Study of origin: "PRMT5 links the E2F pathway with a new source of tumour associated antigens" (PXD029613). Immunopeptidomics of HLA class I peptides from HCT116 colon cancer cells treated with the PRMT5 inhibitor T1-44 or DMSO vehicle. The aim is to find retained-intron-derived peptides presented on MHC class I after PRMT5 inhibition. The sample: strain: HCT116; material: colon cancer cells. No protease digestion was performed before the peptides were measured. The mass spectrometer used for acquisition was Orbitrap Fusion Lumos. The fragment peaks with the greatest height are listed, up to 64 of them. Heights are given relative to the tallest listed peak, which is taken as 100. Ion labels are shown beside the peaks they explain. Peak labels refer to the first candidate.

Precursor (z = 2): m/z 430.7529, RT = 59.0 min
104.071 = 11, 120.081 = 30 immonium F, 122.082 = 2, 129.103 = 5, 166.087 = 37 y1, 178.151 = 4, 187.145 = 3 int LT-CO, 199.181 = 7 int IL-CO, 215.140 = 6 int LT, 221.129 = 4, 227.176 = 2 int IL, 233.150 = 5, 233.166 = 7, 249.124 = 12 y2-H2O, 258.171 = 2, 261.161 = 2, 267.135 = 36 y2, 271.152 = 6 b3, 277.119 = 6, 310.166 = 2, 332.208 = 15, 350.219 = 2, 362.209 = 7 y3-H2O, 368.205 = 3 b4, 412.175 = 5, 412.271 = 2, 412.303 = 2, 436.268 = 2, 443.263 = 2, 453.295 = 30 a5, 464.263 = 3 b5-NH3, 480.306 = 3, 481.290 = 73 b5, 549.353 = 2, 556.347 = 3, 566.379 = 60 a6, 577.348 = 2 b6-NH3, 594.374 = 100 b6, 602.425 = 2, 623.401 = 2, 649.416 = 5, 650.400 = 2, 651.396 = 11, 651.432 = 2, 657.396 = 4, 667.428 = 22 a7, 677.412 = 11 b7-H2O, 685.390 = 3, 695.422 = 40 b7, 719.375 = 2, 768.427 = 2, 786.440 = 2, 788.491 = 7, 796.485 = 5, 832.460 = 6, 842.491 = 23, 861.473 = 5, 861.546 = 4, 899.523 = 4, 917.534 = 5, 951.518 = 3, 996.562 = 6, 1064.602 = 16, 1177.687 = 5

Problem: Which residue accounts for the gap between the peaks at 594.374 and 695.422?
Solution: The two peaks differ by 101.048; this matches threonine (T), residue mass 101.048.

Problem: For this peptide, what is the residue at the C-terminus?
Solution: Phenylalanine (F).

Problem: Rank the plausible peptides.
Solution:
1) RGGPILTF (very strong)

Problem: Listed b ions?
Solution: b3, b4, b5, b6 and b7.